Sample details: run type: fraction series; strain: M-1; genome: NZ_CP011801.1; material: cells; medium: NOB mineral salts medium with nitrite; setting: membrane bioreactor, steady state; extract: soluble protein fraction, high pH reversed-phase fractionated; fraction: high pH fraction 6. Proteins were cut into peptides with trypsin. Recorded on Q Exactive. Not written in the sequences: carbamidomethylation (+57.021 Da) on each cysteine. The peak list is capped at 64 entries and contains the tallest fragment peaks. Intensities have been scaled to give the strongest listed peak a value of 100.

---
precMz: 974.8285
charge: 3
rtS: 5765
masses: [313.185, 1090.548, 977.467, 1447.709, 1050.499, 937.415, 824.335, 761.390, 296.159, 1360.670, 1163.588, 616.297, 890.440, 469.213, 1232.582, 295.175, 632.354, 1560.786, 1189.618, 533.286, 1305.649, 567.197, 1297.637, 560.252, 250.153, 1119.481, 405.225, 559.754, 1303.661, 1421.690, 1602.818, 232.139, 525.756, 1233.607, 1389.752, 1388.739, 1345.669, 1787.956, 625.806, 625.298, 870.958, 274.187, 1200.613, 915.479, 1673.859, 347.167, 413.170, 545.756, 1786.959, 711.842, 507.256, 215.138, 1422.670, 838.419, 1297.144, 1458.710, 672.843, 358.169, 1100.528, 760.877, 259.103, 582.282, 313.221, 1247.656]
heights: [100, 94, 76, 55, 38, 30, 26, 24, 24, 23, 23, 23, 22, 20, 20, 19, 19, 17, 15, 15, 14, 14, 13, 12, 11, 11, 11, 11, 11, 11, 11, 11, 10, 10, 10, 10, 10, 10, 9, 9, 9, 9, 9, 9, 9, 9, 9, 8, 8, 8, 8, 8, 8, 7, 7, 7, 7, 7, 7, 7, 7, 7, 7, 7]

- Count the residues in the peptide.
  Residue count: 27.

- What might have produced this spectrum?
  QAIPN[Deamidated]GCHTGVLLISGNVLSEEVQMVR (0.95)

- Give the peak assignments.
  313.185: b3
1090.548: y9
977.467: y8
1447.709: y13
761.390: y6
296.159: b3-NH3
1360.670: y12
616.297: b12-H2O 2+
890.440: y7
1232.582: b12-NH3
295.175: b3-H2O
632.354: y5
1560.786: y14
1189.618: y10
533.286: y4
1305.649: y24 2+
567.197: int. PN[Deamidated]GCH
1297.637: y24-NH3 2+ isotope
560.252: b11-NH3 2+
1119.481: b11-NH3
405.225: y3
559.754: b11-H2O 2+
1303.661: y11
1345.669: b13-NH3
1787.956: y16 isotope
625.298: b12 2+
274.187: y2
1673.859: y15
1786.959: y16
507.256: b5-H2O
1297.144: y24-NH3 2+
1458.710: b14-NH3
672.843: b13-H2O 2+
358.169: int. SGNV
259.103: int. SGN
582.282: b6

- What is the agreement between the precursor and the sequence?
  The theoretical value, m/z 974.8319, yields a relative error of -3.5 ppm.

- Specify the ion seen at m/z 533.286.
  mz=533.286; ion=y4; description=the last 4 residues (QMVR), charge 1+

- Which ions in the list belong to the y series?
  y2, y3, y4, y5, y6, y7, y8, y9, y10, y11, y12, y13, y14, y15, y16 and y24.

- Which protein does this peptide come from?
  Response regulatory domain-containing protein (NITMOv2_3912, A0A0K2GH57), residues 90 to 116.